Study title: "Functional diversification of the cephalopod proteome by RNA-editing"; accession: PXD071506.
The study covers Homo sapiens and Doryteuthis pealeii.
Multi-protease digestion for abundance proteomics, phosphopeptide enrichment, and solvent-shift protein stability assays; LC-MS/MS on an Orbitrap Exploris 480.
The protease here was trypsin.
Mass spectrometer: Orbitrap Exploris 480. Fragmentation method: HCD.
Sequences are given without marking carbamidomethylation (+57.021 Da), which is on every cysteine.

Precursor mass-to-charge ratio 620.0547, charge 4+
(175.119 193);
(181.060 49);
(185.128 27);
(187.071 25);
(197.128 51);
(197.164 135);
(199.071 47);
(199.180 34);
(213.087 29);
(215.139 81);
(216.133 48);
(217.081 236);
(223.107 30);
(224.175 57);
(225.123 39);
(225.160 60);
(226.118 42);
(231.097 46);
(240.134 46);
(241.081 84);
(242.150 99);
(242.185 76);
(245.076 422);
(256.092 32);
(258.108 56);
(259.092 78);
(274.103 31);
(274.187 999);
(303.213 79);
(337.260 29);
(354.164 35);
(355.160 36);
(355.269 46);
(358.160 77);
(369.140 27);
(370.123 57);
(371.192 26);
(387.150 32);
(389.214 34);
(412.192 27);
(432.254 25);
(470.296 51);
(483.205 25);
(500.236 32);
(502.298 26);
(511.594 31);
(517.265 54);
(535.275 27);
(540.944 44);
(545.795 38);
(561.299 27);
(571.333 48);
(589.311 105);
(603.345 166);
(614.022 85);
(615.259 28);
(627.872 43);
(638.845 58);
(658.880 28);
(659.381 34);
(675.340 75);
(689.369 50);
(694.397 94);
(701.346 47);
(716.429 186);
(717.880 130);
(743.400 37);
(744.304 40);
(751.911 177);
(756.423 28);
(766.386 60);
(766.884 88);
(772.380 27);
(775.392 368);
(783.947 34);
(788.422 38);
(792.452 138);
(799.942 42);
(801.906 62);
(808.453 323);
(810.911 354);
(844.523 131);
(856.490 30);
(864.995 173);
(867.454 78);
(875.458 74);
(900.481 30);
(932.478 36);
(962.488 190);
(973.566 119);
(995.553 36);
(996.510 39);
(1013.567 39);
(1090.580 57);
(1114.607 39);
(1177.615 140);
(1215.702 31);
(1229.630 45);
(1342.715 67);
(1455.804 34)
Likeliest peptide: DELQEEIAN(deam)GTVSKSSLNEEKR - 99%
Calculated monoisotopic mass: 2476.1929 Da
Precursor error: -1.3 ppm
Intensity explained: 40%
Bonds covered: 19 of 21
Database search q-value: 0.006
What each peak is:
245.076,b2
775.392,y14(2+)
810.911,y15(2+)
217.081,a2
175.119,y1
962.488,y8
1177.615,y10
717.880,y13(2+)
589.311,y10(2+)
766.884,y14-NH3(2+)
303.213,y2
867.454,y16(2+)
358.160,b3
675.340,y5
875.458,y7
801.906,y15-H2O(2+)
766.386,y14-H2O(2+)
638.845,y11(2+)
1090.580,y9
517.265,y14(3+)
689.369,y12(2+)
540.944,y15(3+)
744.304,b6
788.422,y6
545.795,y9(2+)
500.236,ELQE internal
387.150,QEE internal
256.092,N(deam)GT-H2O internal
274.103,N(deam)GT internal
615.259,b5
369.140,QEE-H2O internal
561.299,y4
371.192,ELQ internal
432.254,y3